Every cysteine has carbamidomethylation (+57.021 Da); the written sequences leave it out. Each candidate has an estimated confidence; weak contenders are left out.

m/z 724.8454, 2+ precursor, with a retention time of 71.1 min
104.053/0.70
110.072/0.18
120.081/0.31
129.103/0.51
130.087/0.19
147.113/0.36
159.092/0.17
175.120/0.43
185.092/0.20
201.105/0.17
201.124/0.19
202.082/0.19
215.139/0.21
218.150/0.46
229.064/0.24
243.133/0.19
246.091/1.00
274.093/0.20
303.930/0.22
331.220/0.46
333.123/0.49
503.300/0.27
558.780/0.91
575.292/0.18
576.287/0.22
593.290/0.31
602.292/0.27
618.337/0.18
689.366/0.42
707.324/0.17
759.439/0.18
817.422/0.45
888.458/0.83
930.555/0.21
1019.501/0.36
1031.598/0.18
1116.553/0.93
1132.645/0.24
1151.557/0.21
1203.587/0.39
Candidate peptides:
  MNSPMAQADWVAK	fairly confident
Molecular formula: C62H97N17O19S2; Error: +12.0 ppm; Protein's organism: Mus musculus; Neutral mass: 1447.676 Da; Specificity: one end was not made by the enzyme; Order not shown by the fragments: M1-N2, A8-D9, W10-V11
Peak assignments: y_1 (147.113) | y_2 (218.150) | y_4 (503.300) | y_6 (689.366) | y_7 (817.422) | y_8 (888.458) | y_9 (1019.501) | y_10 (1116.553) | y_10++ (558.780) | y_11 (1203.587) | y_11++ (602.292) | b_2 (246.091) | b_3 (333.123) | y_1-H2O (129.103) | y_1-NH3 (130.087) | y_2-NH3 (201.124) | y_11-H2O++ (593.290) | b_2-NH3 (229.064) | SP internal (185.092) | NS internal (202.082) | imm(M) (104.053) | imm(W) (159.092)

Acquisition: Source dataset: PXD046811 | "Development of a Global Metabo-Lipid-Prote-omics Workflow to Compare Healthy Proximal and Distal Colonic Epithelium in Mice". Derived from Mus musculus. Conditions of this sample: genotype: wild type; health: healthy. Enzyme: trypsin. Measured on Q Exactive HF-X (HCD).